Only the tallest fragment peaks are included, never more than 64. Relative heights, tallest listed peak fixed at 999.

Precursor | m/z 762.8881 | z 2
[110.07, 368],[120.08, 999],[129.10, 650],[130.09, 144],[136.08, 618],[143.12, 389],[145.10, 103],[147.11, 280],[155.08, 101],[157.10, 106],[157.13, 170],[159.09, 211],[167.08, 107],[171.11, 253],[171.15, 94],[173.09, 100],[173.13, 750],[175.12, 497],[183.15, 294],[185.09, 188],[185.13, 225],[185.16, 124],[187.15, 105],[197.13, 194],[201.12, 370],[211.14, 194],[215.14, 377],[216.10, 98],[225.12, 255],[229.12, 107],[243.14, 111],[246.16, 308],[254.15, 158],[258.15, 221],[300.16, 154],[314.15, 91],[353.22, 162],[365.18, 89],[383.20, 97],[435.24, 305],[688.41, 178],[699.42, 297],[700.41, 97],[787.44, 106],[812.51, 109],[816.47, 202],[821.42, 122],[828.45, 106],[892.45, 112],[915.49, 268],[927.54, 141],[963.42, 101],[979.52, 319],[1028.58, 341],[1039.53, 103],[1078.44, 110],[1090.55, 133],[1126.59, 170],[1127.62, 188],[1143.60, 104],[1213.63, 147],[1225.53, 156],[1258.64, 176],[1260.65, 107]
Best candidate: TVGLDFAGM(ox)IEDIK [90%]
PTMs: oxidation on M9
Formula: C67H109N15O23S
Monoisotopic mass: 1523.7541 Da
Precursor mass error: +4.9 ppm
Matched intensity: 30%
Bond coverage: 6 of 13
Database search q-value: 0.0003
Precursor neutral mass: 1523.762 Da
Residues the ladder does not order: T1-V2, L4-D5, G8-I13
Interpreted peaks:
[110.07, 368] <unknown>,[120.08, 999] <immonium F>,[129.10, 650] <y1-H2O>,[130.09, 144] <y1-NH3>,[136.08, 618] <unknown>,[143.12, 389] <unknown>,[145.10, 103] <unknown>,[147.11, 280] <y1>,[155.08, 101] <unknown>,[157.10, 106] <unknown>,[157.13, 170] <unknown>,[159.09, 211] <unknown>,[167.08, 107] <unknown>,[171.11, 253] <unknown>,[171.15, 94] <unknown>,[173.09, 100] <unknown>,[173.13, 750] <a2>,[175.12, 497] <unknown>,[183.15, 294] <unknown>,[185.09, 188] <unknown>,[185.13, 225] <unknown>,[185.16, 124] <unknown>,[187.15, 105] <unknown>,[197.13, 194] <unknown>,[201.12, 370] <b2>,[211.14, 194] <unknown>,[215.14, 377] <unknown>,[216.10, 98] <unknown>,[225.12, 255] <unknown>,[229.12, 107] <unknown>,[243.14, 111] <unknown>,[246.16, 308] <unknown>,[254.15, 158] <unknown>,[258.15, 221] <b3>,[300.16, 154] <unknown>,[314.15, 91] <unknown>,[353.22, 162] <b4-H2O>,[365.18, 89] <unknown>,[383.20, 97] <unknown>,[435.24, 305] <unknown>,[688.41, 178] <unknown>,[699.42, 297] <unknown>,[700.41, 97] <unknown>,[787.44, 106] <unknown>,[812.51, 109] <unknown>,[816.47, 202] <unknown>,[821.42, 122] <y7>,[828.45, 106] <y8-CH4SO>,[892.45, 112] <y8>,[915.49, 268] <unknown>,[927.54, 141] <unknown>,[963.42, 101] <unknown>,[979.52, 319] <unknown>,[1028.58, 341] <unknown>,[1039.53, 103] <y9>,[1078.44, 110] <unknown>,[1090.55, 133] <y10-CH4SO>,[1126.59, 170] <unknown>,[1127.62, 188] <unknown>,[1143.60, 104] <unknown>,[1213.63, 147] <unknown>,[1225.53, 156] <unknown>,[1258.64, 176] <unknown>,[1260.65, 107] <unknown>

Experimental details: Peptides were generated by digestion with trypsin. Ions fragmented via HCD.